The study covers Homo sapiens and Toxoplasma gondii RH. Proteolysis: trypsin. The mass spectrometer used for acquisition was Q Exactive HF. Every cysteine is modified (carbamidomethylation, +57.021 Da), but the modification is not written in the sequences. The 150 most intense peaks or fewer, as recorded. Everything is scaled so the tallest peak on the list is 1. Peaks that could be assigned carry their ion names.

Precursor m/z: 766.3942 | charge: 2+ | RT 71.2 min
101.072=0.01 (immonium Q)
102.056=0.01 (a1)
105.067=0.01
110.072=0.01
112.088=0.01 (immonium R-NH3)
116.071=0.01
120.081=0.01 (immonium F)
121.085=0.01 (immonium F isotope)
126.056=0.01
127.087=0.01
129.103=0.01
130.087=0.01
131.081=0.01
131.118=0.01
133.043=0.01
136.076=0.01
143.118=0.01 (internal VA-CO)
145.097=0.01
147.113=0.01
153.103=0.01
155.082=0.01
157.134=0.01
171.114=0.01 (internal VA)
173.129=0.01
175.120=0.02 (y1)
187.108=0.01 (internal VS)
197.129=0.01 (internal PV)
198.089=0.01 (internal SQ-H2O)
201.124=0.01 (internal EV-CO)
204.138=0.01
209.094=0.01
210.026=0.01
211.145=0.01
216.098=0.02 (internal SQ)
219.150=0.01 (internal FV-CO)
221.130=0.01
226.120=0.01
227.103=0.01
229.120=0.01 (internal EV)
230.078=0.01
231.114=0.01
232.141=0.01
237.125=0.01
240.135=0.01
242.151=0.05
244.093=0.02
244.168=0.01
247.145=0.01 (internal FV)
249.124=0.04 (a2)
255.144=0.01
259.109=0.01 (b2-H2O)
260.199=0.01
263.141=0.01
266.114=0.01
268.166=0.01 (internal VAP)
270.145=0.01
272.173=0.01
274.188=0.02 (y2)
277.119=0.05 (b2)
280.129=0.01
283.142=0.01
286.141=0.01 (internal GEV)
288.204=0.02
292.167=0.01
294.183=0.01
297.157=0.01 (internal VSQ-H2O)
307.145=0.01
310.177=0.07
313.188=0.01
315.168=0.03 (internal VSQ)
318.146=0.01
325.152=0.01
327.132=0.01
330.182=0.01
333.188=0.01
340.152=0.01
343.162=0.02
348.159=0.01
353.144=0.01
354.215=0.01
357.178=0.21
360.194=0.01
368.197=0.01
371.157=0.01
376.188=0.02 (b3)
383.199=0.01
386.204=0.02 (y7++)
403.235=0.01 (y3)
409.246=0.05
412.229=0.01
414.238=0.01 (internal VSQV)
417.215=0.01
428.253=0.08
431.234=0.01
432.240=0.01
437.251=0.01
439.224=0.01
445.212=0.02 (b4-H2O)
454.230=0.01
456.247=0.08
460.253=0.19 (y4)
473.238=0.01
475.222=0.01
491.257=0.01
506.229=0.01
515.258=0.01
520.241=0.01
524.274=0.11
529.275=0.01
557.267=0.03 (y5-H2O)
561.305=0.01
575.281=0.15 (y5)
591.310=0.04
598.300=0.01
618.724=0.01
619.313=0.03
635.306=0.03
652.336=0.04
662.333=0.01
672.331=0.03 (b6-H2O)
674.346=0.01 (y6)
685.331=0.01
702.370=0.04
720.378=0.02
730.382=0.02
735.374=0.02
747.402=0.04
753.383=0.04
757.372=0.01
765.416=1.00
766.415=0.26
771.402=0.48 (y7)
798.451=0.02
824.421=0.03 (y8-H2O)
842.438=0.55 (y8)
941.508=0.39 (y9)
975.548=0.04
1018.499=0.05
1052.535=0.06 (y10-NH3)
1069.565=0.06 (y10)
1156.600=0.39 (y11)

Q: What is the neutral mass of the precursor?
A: 1530.774 Da, obtained as 2 × (m/z − 1.00728).

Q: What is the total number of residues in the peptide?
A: Residue count: 14.

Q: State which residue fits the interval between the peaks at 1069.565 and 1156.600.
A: The peaks are 87.035 apart, matching serine (S) with residue mass 87.032.

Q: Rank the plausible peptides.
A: EFVSQVAPVN[+0.9840]GEVR
Confidence in the match: 99%

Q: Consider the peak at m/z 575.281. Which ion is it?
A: At m/z 575.281: y5, corresponding to the last 5 residues (NGEVR), charge 1+.

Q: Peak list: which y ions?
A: y1, y2, y3, y4, y5, y6, y7, y8, y9, y10 and y11.

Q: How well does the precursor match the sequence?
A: Error in ppm: +3.9 (calculated m/z 766.3912).

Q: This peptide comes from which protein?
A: UBX domain-containing protein (TGVEG_220500, A0A125YH88, Toxoplasma gondii), residues 341 to 354 (not unique: other genes encoding it, 1).